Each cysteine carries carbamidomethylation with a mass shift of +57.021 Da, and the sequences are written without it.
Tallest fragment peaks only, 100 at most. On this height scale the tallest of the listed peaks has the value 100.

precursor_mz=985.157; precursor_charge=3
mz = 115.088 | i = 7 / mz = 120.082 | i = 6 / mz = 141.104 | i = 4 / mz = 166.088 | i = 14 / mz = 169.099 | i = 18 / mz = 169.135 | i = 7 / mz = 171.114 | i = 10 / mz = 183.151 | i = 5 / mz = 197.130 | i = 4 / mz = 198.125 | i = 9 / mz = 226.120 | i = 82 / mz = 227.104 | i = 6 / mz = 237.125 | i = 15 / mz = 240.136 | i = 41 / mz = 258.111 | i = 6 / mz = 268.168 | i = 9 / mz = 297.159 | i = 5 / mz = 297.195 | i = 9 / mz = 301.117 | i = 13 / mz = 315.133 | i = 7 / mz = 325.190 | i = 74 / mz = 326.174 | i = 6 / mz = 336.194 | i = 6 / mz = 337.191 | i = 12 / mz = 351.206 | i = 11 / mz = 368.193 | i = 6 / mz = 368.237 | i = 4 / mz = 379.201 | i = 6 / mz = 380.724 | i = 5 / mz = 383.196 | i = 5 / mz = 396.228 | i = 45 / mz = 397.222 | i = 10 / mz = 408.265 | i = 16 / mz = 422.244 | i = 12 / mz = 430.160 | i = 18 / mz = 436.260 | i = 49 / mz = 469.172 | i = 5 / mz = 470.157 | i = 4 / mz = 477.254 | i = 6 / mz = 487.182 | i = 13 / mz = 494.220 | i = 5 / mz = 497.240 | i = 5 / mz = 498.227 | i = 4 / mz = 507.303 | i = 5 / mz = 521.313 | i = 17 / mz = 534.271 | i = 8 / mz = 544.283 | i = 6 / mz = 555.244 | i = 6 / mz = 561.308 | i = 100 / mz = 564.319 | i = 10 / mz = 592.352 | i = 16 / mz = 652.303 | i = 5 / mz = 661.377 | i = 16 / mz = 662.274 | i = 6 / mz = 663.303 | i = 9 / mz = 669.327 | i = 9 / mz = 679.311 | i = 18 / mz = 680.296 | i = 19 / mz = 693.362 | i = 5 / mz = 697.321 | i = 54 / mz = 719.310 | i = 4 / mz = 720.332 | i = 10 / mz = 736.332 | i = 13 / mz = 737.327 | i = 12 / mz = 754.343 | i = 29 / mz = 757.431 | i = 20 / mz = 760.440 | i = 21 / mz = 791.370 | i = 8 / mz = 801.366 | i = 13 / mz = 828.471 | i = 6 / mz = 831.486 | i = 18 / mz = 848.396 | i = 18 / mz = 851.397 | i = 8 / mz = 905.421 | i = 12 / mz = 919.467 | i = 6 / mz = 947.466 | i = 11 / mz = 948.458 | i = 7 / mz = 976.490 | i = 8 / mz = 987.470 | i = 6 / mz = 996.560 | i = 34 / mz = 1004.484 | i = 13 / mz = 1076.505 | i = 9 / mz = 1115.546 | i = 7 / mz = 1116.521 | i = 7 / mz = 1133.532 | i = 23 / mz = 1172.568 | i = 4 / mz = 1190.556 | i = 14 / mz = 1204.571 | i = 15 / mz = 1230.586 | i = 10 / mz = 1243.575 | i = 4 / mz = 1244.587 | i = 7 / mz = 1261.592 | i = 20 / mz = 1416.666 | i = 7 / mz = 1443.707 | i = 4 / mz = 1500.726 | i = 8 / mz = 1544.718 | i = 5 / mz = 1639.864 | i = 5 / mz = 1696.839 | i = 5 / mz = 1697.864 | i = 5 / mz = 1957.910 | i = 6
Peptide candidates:
1) DGQEGPIGPPGPQGEQGVEGAPAAPVPQVAF (99%)
Matched intensity: 61%; Bonds covered: 16 of 30; Protein: EMILIN-1 (EMILIN1, Q9Y6C2); Protein positions: 843-873; Neutral mass: 2952.449 Da; Order not shown by the fragments: D1-Q3, P6-I7, G11-Q13, G14-Q16, G17-A21, P22-A23, P25-V26, P27-Q28
Assigned peaks: Imm-F at 120.082, y1 at 166.088, internal GAP at 226.120, y2 at 237.125, internal APA at 240.136, internal EGA at 258.111, internal GPI at 268.168, internal GAPA at 297.159, b3 at 301.117, internal GQE at 315.133, internal VPQ at 325.190, y3 at 336.194, internal PAAP at 337.191, internal PQVA at 396.228, internal PVPQ at 422.244, b4 at 430.160, internal PAAPV at 436.260, b5-H2O at 469.172, b5-NH3 at 470.157, internal PPGPQ at 477.254, b5 at 487.182, internal PVPQV at 521.313, internal PPGPQG at 534.271, y5-NH3 at 544.283, y5 at 561.308, internal PVPQVA at 592.352, a7 at 669.327, b7-H2O at 679.311, b7-NH3 at 680.296, b7 at 697.321, b8-H2O at 736.332, b8 at 754.343, y7 at 757.431, y8 at 828.471, b9 at 851.397, b10 at 948.458, b11-H2O at 987.470, y10 at 996.560, b13 at 1230.586, b16 at 1544.718, b21 at 1957.910

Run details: Origin (species): Homo sapiens. Method used for fragmentation: HCD.